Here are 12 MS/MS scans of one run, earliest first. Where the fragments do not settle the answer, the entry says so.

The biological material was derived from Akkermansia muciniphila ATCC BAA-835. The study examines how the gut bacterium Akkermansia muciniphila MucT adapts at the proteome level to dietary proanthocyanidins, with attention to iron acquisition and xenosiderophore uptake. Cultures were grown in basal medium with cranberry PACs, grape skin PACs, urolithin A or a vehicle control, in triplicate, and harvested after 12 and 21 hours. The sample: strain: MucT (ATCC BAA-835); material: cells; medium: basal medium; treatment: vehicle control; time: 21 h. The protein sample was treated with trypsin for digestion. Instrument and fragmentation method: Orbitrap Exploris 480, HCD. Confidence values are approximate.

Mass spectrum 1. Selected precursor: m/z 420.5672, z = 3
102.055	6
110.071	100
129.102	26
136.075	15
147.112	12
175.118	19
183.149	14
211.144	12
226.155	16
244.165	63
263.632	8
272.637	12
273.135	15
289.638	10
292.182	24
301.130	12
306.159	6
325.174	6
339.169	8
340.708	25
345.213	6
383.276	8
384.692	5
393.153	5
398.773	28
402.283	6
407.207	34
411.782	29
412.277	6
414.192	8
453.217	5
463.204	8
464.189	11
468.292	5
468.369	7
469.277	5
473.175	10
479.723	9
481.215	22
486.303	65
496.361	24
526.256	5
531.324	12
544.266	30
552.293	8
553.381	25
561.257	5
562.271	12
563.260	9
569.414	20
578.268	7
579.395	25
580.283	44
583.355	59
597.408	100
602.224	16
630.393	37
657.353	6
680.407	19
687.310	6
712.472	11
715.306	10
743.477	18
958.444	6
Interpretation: QSHGAVPPPTLR
Conf.: 0.90
Precursor error: +1.2 ppm
Peaks accounted for:
ion	m/z
y1	175.118
y4	486.303
y5	583.355
y5^2+	292.182
y6	680.407
y6^2+	340.708
b5	481.215
b6	580.283
b7^2+	339.169
y4-H2O	468.292
y4-NH3	469.277
b4-NH3	393.153
b5-H2O	463.204
b5-NH3	464.189
b6-H2O	562.271
b6-NH3	563.260
a5	453.217
imm(H)	110.071
Likely co-fragmented peptide: HYGDELHTMR (3+, m/z 420.19): b2 301.130, y2 306.159, y3 407.207, b4 473.175, y4 544.266, b5 602.224, y5 657.353, b6 715.306, y8 958.444

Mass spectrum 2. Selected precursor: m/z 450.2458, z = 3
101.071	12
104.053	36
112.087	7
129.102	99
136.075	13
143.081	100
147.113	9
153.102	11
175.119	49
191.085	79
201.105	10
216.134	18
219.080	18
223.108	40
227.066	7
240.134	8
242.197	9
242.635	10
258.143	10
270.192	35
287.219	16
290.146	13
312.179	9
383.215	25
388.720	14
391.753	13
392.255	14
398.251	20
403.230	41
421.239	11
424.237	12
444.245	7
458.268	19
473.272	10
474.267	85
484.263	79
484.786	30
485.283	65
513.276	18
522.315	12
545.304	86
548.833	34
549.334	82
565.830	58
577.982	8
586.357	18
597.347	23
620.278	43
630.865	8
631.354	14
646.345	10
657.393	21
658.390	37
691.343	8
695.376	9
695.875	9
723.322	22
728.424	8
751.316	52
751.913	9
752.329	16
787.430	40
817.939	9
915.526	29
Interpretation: SMSKKELAALDR
Conf.: 0.99
Precursor error: -1.8 ppm
Peaks accounted for:
ion	m/z
y1	175.119
y2	290.146
y3	403.230
y4	474.267
y5	545.304
y6	658.390
y7	787.430
y8	915.526
y8^2+	458.268
y9^2+	522.315
y10^2+	565.830
y11^2+	631.354
y11^3+	421.239
b2	219.080
b6	691.343
a2	191.085
prec-H2O^3+	444.245
internal SKKE	473.272
imm(M)	104.053
imm(R-NH3)	112.087
Likely co-fragmented peptide: NRYEGMITAHR (3+, m/z 449.89): y2 312.179, y3 383.215, y4 484.263, y5 597.347, b5 620.278, b6 751.316

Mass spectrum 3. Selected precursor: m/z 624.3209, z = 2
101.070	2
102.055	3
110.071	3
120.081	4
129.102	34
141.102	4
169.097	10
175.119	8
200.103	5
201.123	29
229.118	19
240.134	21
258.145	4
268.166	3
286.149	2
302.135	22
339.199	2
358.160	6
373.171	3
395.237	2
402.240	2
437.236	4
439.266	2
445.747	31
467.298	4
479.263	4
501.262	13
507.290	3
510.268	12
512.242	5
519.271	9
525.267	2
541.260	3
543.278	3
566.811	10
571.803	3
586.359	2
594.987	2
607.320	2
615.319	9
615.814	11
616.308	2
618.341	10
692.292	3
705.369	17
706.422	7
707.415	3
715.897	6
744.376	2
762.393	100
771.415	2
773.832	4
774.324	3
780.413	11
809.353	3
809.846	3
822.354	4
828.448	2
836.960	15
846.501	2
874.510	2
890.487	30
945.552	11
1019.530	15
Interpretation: DLEKGSVCLQR
Conf.: 0.90
Precursor error: -5.4 ppm
Peaks accounted for:
ion	m/z
y1	175.119
y4	519.271
y5	618.341
y6	705.369
y7	762.393
y8	890.487
y8^2+	445.747
y9	1019.530
y9^2+	510.268
y10^2+	566.811
b2	229.118
b3	358.160
b5	543.278
y2-NH3	286.149
y7-H2O	744.376
y8-NH3^2+	437.236
y9-H2O^2+	501.262
b5-H2O	525.267
a2	201.123
prec-H2O^2+	615.319
prec-NH3^2+	615.814
internal EK-H2O	240.134
internal EK	258.145
imm(Q)	101.070
imm(E)	102.055

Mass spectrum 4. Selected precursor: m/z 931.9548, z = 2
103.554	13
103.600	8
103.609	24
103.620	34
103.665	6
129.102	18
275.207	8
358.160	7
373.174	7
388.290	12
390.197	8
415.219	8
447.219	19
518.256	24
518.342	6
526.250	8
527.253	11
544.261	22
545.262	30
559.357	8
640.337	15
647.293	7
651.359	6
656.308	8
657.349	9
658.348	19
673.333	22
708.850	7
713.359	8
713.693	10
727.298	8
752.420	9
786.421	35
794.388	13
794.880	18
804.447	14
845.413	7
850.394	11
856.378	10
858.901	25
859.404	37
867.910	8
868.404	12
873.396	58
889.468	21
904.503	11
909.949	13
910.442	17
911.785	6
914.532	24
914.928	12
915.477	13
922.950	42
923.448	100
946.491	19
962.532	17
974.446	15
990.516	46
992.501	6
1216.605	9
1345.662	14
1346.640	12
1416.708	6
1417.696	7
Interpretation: RFVFTTHTPEEAGNEK
Conf.: 0.99
Precursor error: -0.4 ppm
Peaks accounted for:
ion	m/z
y3	390.197
y4	447.219
y5	518.256
y6	647.293
y8	873.396
y9	974.446
b5	651.359
b6	752.420
b7	889.468
b8	990.516
b10	1216.605
b11	1345.662
b11^2+	673.333
b12	1416.708
b12^2+	708.850
b14^2+	794.388
b15^2+	858.901
y1-H2O	129.102
y3-NH3	373.174
y8-NH3	856.378
b15-NH3^2+	850.394
prec-H2O^2+	922.950
prec-NH3^2+	923.448
b15^2+ isotope	859.404

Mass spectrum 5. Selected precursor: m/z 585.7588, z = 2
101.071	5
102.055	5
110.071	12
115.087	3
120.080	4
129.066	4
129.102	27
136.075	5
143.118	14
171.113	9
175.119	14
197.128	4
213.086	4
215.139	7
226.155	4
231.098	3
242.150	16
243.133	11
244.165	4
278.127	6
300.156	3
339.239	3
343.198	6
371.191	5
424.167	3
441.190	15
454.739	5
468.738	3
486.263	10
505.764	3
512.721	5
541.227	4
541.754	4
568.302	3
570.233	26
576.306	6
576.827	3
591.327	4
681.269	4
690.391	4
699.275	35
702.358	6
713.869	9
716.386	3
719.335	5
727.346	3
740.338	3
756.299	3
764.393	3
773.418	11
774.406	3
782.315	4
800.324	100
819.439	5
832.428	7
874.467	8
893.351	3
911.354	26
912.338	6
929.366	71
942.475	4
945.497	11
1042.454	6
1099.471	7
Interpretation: AGLETEEYCR
Conf.: 0.99
Precursor error: +0.6 ppm
Peaks accounted for:
ion	m/z
y1	175.119
y2	278.127
y3	441.190
y4	570.233
y5	699.275
y6	800.324
y7	929.366
y8	1042.454
y9	1099.471
b2	129.066
b3	242.150
b4	371.191
y3-NH3	424.167
y5-H2O	681.269
y6-H2O	782.315
y7-H2O	911.354
y7-NH3	912.338
y8-H2O^2+	512.721
a2	101.071
a4	343.198
internal GL-CO	143.118
internal GL	171.113
internal ET-H2O	213.086
internal LE-CO	215.139
internal ET	231.098
internal LE	243.133
internal GLE	300.156
imm(E)	102.055
imm(Y)	136.075

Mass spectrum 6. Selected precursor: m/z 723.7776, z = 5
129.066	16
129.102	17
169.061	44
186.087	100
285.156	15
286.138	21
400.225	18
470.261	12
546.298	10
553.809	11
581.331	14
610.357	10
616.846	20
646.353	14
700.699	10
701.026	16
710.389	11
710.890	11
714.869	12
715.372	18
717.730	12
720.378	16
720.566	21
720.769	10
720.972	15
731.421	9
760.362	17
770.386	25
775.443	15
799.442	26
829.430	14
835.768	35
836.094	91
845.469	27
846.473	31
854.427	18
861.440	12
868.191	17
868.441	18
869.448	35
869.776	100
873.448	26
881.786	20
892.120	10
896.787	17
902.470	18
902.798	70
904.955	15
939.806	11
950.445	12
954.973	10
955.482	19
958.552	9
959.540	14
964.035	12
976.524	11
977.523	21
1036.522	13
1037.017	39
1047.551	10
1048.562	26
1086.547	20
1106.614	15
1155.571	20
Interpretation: FRPETELVSAEQKAAFDRMQPELAAPVRDGQK
Conf.: 0.90
Precursor error: +5.7 ppm
Peaks accounted for:
ion	m/z
y7	799.442
y7^2+	400.225
y13^3+	470.261
y14^2+	770.386
y19^3+	700.699
y24^3+	881.786
b6	760.362
b7	873.448
b15^2+	829.430
b22^3+	854.427
b23^3+	892.120
y1-H2O	129.102
b8-NH3	955.482
prec-NH3^5+	720.378

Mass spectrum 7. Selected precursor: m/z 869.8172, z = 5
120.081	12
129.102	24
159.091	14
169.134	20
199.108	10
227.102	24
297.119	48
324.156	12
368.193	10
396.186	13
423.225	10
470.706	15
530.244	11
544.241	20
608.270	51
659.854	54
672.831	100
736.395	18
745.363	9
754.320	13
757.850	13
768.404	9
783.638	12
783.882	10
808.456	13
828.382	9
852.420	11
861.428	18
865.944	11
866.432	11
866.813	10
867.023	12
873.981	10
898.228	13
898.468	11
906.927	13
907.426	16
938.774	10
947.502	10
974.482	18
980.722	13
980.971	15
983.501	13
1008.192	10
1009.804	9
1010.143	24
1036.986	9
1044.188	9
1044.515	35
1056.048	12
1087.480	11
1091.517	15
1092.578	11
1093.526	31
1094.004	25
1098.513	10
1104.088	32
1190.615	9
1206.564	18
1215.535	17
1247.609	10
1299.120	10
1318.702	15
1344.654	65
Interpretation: GASHYTHWFQPLNGSTAEKHDSFVDVDPEGNLELKFSGK
Conf.: 0.60
Peaks accounted for:
ion	m/z
y7	808.456
y12	1318.702
y12^2+	659.854
y29^3+	1044.188
b7	754.320
b8^2+	470.706
b9	1087.480
b9^2+	544.241
b10	1215.535
b10^2+	608.270
b27^3+	1009.804
y1-H2O	129.102
imm(F)	120.081
imm(W)	159.091
b27^3+ isotope	1010.143

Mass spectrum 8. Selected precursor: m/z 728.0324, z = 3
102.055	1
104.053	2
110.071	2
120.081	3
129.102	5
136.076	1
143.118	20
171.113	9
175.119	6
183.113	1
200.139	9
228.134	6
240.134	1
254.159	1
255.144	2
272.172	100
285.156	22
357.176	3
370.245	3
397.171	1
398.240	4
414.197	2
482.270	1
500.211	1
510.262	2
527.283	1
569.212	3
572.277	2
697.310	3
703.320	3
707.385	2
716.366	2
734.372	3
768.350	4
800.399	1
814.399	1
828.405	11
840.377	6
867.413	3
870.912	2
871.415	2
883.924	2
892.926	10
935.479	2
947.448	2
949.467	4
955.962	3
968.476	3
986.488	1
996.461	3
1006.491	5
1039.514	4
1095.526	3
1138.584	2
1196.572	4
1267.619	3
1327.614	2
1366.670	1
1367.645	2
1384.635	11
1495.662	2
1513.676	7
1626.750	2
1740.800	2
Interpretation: GINLEGMTVEVAKHMNADPR
Conf.: 0.99
Precursor error: +3.8 ppm
Peaks accounted for:
ion	m/z
y1	175.119
y2	272.172
y5	572.277
y6	703.320
y7	840.377
y8	968.476
y9	1039.514
y10	1138.584
y11	1267.619
y13^2+	734.372
y15^2+	828.405
y16^2+	892.926
y17^2+	949.467
y18^2+	1006.491
b2	171.113
b3	285.156
b4	398.240
b5	527.283
b18^2+	955.962
y2-H2O	254.159
y2-NH3	255.144
y16-H2O^2+	883.924
b18-NH3^2+	947.448
a2	143.118
a4	370.245
internal AK	200.139
internal IN	228.134
internal NLE	357.176
internal NLEG	414.197
imm(E)	102.055
imm(M)	104.053
imm(H)	110.071

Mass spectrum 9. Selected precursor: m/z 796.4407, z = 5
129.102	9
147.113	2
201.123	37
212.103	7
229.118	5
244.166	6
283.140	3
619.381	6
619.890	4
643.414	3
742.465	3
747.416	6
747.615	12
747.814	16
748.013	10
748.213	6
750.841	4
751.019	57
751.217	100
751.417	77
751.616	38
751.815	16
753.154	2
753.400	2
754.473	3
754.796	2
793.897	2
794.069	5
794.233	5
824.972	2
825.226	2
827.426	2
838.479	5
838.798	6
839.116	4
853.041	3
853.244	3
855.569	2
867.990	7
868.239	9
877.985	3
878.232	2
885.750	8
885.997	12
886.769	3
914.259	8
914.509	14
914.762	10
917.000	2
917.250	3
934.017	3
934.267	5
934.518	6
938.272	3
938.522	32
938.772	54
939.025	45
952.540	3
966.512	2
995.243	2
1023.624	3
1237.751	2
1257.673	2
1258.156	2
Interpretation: DIPNAGDEALKNLDHDGVIRIGAEVKPGDILVGKITPK
Conf.: 0.60
Peaks accounted for:
ion	m/z
y1	147.113
y2	244.166
y6	643.414
y8	855.569
y12	1237.751
y12^2+	619.381
b2	229.118
y1-H2O	129.102
a2	201.123

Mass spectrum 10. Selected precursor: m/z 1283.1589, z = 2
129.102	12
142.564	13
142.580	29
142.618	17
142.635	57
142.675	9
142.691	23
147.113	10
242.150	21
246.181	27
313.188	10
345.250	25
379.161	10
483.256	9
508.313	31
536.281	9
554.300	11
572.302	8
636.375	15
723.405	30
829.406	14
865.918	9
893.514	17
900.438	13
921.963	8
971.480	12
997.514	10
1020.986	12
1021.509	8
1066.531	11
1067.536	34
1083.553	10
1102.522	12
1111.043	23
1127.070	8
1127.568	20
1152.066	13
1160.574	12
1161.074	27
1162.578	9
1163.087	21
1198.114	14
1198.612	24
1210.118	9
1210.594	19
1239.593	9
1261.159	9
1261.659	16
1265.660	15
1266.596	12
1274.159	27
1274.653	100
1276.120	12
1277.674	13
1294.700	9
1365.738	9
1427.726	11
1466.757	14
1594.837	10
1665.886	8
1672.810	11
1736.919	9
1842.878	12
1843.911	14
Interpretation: GIAASTAQEAAQTARNMGLSQYVVK
Conf.: 0.99
Precursor error: +0.6 ppm
Peaks accounted for:
ion	m/z
y1	147.113
y2	246.181
y3	345.250
y4	508.313
y5	636.375
y6	723.405
y8	893.514
y11	1294.700
y12	1365.738
y14	1594.837
y15	1665.886
y16	1736.919
y18^2+	997.514
y20^2+	1083.553
y21^2+	1127.070
y22^2+	1162.578
y23^2+	1198.114
b3	242.150
b4	313.188
b7	572.302
b9	829.406
b10	900.438
b11	971.480
b15	1427.726
b17	1672.810
b19^2+	921.963
b22^2+	1111.043
b23^2+	1160.574
b24^2+	1210.118
y1-H2O	129.102
y11-NH3	1277.674
b6-H2O	483.256
b7-H2O	554.300
b21-NH3^2+	1020.986
b22-NH3^2+	1102.522
b23-NH3^2+	1152.066
prec-H2O^2+	1274.159
prec-NH3^2+	1274.653
internal SQY	379.161
y21^2+ isotope	1127.568
b23^2+ isotope	1161.074
y22^2+ isotope	1163.087
y23^2+ isotope	1198.612

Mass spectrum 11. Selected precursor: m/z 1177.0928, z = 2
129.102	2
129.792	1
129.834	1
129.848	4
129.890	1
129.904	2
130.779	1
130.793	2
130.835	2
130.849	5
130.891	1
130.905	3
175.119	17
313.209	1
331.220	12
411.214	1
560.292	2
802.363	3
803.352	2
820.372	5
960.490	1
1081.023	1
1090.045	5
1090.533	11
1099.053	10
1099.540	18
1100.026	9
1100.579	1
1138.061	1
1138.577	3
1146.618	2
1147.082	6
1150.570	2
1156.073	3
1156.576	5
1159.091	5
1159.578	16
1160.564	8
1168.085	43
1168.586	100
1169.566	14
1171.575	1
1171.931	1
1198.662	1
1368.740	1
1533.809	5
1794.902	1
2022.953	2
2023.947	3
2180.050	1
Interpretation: NRIGVLSLPSFYADMEGGDRR
Conf.: 0.60
Peaks accounted for:
ion	m/z
y1	175.119
y2	331.220
y5	560.292
y7	820.372
b14	1533.809
b19	2022.953
b20^2+	1090.045
y2-H2O	313.209
y7-H2O	802.363
y7-NH3	803.352
b20-H2O^2+	1081.023
prec-H2O^2+	1168.085
prec-NH3^2+	1168.586
b19 isotope	2023.947

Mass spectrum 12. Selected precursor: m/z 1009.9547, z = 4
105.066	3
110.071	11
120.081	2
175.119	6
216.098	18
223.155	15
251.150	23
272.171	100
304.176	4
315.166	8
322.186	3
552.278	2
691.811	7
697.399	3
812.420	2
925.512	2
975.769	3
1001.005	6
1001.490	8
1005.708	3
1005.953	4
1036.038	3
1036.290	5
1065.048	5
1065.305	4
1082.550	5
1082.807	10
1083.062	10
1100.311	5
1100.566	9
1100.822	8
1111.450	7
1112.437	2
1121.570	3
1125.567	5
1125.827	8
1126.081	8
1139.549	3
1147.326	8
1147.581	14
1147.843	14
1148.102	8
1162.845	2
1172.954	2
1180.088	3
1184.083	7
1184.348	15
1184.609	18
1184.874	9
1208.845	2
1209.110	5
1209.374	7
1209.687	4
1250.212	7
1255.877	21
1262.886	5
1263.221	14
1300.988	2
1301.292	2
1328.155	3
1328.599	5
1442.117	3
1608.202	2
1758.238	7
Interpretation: HLATENFAGQYQSGFRGQGLDFDDFREYMPGDDPR
Conf.: 0.60
Peaks accounted for:
ion	m/z
y1	175.119
y2	272.171
y11^2+	691.811
y33^3+	1262.886
b2	251.150
b3	322.186
b5	552.278
b33^3+	1255.877
b3-H2O	304.176
a2	223.155
imm(H)	110.071
imm(F)	120.081
y33^3+ isotope	1263.221